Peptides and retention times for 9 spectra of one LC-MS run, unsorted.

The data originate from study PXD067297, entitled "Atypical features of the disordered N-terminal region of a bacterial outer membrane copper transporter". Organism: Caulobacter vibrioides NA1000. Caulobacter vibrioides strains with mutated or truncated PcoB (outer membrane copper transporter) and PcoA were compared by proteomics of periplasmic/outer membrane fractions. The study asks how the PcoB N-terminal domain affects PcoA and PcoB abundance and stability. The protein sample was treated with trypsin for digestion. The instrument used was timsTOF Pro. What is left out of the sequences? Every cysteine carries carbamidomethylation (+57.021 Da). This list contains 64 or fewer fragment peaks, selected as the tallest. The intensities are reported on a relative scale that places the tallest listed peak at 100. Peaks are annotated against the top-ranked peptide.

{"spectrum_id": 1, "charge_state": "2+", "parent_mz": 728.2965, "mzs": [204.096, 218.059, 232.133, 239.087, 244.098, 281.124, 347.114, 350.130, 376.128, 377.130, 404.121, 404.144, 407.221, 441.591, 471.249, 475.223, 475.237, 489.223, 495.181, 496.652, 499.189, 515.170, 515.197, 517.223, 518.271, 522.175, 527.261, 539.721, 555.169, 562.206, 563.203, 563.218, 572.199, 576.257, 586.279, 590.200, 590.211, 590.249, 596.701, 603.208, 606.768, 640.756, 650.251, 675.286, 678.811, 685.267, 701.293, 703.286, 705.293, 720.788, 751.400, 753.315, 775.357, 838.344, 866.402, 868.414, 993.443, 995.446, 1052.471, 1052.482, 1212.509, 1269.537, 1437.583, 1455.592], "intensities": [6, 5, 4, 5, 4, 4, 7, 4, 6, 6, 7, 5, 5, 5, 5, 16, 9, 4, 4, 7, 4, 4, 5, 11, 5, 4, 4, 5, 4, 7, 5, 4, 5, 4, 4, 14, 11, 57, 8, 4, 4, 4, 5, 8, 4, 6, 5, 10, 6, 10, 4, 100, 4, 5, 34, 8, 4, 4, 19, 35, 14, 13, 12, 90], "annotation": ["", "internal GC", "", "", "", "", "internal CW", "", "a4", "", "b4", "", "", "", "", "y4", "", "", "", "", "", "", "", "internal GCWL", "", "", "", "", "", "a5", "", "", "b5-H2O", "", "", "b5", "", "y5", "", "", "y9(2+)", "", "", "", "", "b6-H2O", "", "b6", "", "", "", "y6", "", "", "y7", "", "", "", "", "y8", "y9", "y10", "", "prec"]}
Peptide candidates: {"GEGCWLYDQDGR": 0.90}
Retention time: 29.5 min

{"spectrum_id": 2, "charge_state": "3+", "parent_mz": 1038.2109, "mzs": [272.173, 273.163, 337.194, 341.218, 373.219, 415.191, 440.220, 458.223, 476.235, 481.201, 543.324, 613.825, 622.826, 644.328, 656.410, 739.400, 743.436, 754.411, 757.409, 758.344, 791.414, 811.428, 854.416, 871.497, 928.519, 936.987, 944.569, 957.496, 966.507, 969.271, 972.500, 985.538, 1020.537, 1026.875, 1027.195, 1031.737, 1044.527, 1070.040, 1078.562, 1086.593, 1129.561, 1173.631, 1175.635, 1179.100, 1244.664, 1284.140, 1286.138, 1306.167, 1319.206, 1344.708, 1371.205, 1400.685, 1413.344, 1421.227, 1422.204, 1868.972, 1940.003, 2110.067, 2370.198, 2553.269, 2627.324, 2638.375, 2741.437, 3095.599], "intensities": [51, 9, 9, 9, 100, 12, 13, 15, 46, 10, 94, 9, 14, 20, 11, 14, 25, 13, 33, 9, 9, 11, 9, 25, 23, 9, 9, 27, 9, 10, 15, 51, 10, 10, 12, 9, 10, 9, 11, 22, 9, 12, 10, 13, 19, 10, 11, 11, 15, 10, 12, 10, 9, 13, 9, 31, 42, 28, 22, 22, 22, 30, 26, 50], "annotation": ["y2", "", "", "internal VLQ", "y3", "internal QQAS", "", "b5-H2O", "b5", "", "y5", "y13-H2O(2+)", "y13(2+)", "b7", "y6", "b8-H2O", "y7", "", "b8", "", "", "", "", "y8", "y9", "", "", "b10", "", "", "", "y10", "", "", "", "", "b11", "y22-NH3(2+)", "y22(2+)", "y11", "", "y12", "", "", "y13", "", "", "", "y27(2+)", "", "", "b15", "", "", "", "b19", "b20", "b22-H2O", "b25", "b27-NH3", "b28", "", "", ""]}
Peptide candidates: {"SLSTSPALAESADVAVLQQASTGGQSLGLTPR": 0.99}
Retention time: 49.3 min

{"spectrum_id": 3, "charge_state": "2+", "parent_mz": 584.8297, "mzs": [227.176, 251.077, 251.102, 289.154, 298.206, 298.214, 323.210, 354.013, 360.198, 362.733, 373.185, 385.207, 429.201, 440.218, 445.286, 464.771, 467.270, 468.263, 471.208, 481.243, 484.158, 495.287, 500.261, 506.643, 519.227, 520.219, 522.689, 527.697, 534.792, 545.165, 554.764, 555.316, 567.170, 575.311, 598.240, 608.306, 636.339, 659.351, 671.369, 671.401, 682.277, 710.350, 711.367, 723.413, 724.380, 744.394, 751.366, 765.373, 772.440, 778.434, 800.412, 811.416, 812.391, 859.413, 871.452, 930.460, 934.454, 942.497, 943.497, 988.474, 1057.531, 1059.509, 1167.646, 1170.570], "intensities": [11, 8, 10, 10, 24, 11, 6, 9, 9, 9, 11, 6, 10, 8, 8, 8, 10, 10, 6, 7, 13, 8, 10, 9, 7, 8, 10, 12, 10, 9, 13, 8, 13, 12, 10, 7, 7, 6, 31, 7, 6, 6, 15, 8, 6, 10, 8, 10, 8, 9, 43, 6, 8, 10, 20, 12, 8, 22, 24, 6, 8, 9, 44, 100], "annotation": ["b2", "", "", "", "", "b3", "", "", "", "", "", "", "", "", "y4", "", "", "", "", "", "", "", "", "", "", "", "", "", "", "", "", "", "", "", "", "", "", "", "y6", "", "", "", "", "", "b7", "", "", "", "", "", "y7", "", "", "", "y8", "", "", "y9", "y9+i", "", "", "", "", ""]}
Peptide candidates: {"LIAAEPEVQAK": 0.99}
Retention time: 23.8 min

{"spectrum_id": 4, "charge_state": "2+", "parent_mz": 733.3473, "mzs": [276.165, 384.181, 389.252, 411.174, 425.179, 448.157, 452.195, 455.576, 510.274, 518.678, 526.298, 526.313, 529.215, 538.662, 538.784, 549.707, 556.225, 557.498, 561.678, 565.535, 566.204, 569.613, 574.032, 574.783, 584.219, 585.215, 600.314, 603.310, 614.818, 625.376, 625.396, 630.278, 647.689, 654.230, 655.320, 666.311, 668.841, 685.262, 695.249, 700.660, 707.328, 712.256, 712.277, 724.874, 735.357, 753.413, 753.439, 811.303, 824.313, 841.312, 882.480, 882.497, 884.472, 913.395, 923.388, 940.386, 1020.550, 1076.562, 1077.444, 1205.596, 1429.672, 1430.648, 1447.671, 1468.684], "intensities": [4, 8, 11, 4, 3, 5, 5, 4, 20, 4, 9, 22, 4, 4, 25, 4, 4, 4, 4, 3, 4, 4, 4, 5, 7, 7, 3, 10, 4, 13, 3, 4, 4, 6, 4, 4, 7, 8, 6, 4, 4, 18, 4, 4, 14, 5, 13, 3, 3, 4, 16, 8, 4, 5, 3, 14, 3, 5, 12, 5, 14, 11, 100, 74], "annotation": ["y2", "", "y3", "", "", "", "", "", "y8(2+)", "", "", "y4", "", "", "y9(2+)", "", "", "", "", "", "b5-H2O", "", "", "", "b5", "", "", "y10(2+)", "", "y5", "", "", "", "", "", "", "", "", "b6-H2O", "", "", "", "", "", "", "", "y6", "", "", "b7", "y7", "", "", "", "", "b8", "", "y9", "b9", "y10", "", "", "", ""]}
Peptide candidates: {"EMEGHEQVHLTR": 0.99}
Retention time: 14.5 min

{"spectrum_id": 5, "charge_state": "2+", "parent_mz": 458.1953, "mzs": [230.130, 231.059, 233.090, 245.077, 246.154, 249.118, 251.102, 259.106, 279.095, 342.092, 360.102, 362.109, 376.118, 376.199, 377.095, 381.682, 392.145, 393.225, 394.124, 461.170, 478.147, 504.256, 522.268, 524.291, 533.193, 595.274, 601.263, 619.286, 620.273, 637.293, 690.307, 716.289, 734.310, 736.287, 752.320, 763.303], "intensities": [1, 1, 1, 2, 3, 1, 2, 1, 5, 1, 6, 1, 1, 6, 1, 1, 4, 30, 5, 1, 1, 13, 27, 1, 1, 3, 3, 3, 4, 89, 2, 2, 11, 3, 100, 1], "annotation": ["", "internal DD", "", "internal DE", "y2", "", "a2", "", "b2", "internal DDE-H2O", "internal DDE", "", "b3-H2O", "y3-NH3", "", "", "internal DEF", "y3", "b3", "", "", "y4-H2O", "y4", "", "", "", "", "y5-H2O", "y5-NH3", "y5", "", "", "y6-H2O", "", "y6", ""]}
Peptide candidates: {"YDDEFAR": 0.99}
Retention time: 18.0 min

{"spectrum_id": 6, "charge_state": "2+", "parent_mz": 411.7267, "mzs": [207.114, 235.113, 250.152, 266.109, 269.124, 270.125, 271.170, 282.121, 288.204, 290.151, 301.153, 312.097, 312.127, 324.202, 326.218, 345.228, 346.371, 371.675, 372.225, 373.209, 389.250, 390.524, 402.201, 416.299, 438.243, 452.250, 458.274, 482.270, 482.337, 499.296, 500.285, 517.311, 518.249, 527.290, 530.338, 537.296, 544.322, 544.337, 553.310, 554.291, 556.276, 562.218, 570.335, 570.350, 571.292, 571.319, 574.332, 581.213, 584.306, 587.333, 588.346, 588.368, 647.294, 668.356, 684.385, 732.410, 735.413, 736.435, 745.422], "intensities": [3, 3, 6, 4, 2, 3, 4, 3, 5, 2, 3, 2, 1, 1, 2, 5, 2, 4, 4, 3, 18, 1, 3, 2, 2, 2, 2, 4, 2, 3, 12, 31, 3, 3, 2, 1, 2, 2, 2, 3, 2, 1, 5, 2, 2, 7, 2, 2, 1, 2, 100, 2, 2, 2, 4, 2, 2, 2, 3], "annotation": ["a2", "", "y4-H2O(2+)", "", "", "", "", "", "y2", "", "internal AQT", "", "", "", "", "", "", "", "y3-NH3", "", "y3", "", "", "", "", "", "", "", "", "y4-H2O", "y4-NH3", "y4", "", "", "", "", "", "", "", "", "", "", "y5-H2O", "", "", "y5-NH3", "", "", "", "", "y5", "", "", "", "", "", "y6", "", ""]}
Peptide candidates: {"SFAQTLR": 0.99}
Retention time: 20.8 min

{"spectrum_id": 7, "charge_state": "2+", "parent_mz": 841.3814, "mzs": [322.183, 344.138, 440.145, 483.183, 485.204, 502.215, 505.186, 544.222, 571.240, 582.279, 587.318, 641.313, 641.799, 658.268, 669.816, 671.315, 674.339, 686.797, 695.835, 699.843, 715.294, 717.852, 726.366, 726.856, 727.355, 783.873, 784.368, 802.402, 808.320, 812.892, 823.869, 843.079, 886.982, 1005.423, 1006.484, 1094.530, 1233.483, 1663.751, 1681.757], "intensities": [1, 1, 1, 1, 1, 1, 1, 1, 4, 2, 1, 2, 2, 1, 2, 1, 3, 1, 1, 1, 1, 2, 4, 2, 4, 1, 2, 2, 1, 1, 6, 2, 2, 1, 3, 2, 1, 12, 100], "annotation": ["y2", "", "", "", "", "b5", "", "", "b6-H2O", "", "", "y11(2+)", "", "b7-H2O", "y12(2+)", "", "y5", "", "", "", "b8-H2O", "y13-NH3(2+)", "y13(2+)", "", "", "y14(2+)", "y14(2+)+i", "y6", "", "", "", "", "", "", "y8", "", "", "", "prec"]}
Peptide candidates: {"DDLGTSSGFQSHQFR": 0.99}
Retention time: 24.9 min

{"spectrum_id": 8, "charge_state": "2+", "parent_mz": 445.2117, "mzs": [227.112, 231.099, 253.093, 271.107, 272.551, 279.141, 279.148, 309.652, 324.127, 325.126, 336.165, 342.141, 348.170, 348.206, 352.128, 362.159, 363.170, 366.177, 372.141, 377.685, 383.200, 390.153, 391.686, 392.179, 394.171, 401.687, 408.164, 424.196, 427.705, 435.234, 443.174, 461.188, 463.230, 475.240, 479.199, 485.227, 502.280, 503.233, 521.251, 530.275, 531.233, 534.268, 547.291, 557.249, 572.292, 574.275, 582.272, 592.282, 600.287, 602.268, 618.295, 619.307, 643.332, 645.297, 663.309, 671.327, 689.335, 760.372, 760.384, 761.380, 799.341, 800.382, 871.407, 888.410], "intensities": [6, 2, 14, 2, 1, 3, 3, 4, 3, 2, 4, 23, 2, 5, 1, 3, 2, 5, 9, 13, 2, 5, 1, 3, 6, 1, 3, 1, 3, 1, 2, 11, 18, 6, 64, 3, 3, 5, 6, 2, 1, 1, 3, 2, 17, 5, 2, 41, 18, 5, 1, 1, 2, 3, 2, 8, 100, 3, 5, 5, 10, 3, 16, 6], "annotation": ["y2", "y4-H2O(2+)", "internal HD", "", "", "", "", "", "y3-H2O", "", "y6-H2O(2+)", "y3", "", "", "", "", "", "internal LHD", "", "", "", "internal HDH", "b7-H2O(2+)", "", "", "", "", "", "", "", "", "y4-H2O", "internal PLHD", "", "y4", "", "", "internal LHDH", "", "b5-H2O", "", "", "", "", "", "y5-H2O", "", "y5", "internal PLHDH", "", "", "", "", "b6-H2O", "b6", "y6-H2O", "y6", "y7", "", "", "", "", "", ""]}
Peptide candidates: {"EAPLHDHA": 0.99}
Retention time: 9.7 min

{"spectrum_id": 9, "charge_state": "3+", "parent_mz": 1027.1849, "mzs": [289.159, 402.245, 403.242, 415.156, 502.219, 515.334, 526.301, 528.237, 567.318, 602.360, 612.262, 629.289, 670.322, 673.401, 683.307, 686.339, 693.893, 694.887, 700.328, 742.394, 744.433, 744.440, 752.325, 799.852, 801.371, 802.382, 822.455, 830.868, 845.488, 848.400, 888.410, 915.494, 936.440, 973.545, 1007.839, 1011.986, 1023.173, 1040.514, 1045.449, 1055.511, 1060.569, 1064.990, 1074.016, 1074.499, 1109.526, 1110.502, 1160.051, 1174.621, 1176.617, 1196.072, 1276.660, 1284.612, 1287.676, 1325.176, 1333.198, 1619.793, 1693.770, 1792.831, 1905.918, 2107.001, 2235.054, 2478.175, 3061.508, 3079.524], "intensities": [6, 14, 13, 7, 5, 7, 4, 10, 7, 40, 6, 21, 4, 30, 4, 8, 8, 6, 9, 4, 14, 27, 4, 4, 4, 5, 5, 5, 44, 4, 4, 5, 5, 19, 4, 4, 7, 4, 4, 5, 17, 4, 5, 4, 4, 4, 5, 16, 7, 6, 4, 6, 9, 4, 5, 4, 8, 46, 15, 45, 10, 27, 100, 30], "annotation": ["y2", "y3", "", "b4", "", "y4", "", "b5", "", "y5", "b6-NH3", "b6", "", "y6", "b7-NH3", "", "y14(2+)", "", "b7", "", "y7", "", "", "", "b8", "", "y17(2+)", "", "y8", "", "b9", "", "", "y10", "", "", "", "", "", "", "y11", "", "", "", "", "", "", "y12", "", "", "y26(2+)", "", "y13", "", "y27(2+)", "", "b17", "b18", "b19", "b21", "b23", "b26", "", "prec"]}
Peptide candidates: {"NDGQITATSYEANATGVVLNSGATAASILNR": 0.99}
Retention time: 49.7 min